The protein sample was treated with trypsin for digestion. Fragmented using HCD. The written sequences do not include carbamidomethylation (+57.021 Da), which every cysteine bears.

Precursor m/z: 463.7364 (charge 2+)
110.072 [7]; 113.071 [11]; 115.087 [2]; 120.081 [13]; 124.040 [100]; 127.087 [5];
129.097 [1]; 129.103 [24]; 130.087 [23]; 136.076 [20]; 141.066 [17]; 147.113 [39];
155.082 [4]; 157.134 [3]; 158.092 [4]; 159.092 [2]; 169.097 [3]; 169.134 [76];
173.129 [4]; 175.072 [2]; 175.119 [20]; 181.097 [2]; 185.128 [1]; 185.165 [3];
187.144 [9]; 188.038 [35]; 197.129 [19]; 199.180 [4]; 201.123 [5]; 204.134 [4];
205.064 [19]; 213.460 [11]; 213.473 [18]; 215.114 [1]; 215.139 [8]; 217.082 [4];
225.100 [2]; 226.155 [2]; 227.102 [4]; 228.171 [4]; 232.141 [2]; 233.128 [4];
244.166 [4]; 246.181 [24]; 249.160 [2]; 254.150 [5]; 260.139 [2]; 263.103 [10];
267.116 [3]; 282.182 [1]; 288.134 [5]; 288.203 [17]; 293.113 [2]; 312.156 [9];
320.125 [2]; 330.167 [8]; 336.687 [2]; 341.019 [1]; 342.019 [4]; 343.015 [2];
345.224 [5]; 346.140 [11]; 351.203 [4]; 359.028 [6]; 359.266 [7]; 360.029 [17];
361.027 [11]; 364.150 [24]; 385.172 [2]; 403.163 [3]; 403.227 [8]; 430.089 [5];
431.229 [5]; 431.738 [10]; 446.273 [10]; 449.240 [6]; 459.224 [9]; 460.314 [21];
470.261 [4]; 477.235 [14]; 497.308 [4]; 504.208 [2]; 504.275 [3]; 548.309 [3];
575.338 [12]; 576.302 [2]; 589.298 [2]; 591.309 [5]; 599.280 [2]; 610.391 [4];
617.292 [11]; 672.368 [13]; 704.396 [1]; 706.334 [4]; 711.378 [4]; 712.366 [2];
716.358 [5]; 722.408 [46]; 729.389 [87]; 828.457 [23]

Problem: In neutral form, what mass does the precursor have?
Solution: The value is 925.458 Da, the product of (m/z − 1.00728) and 2.

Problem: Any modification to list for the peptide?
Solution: Yes: oxidation on M2.

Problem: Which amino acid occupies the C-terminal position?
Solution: Lysine (K).

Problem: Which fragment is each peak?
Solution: 147.11 y1; 246.18 y2; 359.27 y3; 460.31 y4; 575.34 y5; 722.41 y6; 205.06 b2; 129.10 y1-H2O; 130.09 y1-NH3; 228.17 y2-H2O; 704.40 y6-H2O; 141.07 b2-CH4SO; 288.13 b3-CH4SO; 403.16 b4-CH4SO; 504.21 b5-CH4SO; 617.29 b6-CH4SO; 716.36 b7-CH4SO; 431.74 prec-CH4SO 2+; 120.08 immonium F

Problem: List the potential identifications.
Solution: GM(+15.99)FDTLVK
Certainty: 99%
Next best: none in contention

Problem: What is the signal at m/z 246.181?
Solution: The annotation at m/z 246.181 is y2, which stands for the last 2 residues (VK), charge 1+.

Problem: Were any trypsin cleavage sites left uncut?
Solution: None were missed.

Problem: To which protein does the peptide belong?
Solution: Solute carrier family 25 member 32 (SLC25A32, Q9H2D1, Homo sapiens), residues 165 to 172.